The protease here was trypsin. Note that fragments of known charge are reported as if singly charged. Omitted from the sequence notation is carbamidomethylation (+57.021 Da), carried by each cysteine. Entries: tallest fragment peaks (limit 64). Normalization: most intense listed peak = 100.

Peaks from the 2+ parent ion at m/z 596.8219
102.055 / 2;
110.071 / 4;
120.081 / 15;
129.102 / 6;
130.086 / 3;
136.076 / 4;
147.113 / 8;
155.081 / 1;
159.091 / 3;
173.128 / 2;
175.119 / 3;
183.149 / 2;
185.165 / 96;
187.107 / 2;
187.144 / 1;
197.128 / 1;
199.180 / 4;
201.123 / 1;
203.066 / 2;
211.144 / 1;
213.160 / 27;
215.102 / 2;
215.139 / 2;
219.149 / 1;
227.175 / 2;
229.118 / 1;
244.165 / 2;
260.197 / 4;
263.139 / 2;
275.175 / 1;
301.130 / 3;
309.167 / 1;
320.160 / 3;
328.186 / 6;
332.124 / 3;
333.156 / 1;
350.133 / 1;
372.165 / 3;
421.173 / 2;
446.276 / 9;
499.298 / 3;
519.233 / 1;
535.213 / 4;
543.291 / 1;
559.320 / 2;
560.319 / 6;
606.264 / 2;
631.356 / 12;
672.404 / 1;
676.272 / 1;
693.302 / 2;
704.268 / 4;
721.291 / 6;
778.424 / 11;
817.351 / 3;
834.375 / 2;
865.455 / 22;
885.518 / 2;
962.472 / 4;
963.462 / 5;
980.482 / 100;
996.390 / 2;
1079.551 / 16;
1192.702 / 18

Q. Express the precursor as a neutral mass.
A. Take the m/z, subtract 1.00728, multiply what remains by 2, and you get 1191.629 Da.

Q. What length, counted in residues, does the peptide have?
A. 10 residues in total.

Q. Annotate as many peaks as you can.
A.
147.113  y1 +K
260.197  y2 +L
446.276  y3 +W
560.319  y4 +N
631.356  y5 +A
778.424  y6 +F
865.455  y7 +S
980.482  y8 +D
1079.551  y9 +V
213.160  b2 +LV
328.186  b3 +D
129.102  y1-H2O
130.086  y1-NH3
543.291  y4-NH3
962.472  y8-H2O
963.462  y8-NH3
185.165  a2
187.107  VD-CO internal
203.066  DS internal
215.102  VD internal
301.130  NW internal
332.124  DSF-H2O internal
333.156  FAN internal
350.133  DSF internal
372.165  ANW internal
421.173  DSFA internal
519.233  FANW internal
120.081  F immonium
159.091  W immonium

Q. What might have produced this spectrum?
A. LVDSFANWLK
P(correct): 99%

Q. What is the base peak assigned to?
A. The peak at m/z 980.482 is assigned to y8, which represents the last 8 residues (DSFANWLK), charge 1+.

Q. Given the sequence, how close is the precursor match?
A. Theory gives m/z 596.8217; the error is then +0.4 ppm.